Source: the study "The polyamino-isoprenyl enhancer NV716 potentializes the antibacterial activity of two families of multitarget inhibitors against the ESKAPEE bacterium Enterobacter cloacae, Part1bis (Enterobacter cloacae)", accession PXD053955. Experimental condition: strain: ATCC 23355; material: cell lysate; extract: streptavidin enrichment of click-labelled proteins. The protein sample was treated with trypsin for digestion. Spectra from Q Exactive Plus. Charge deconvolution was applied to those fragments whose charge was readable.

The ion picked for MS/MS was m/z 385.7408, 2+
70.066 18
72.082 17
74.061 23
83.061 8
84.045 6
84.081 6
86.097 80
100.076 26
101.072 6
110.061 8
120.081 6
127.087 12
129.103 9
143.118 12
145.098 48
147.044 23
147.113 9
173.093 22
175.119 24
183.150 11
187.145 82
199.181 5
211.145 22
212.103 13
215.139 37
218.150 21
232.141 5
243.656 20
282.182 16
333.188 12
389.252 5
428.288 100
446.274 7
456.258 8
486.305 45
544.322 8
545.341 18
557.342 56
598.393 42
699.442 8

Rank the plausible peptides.
ATGIPLAK (very strong, 99%)

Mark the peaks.
| m/z | ion |
|---|---|
| 147.11 | y1 |
| 218.15 | y2 |
| 428.29 | y4 |
| 598.39 | y6 |
| 699.44 | y7 |
| 173.09 | b2 |
| 129.10 | y1-H2O |
| 212.10 | b3-H2O |
| 145.10 | a2 |
| 183.15 | internal IP-CO |
| 211.15 | internal IP |
| 282.18 | internal PLA |
| 70.07 | imm P |
| 74.06 | imm T |
| 84.08 | imm K-NH3 |
| 86.10 | imm L/I |

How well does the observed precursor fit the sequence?
Expected m/z 385.7422; deviation -3.6 ppm.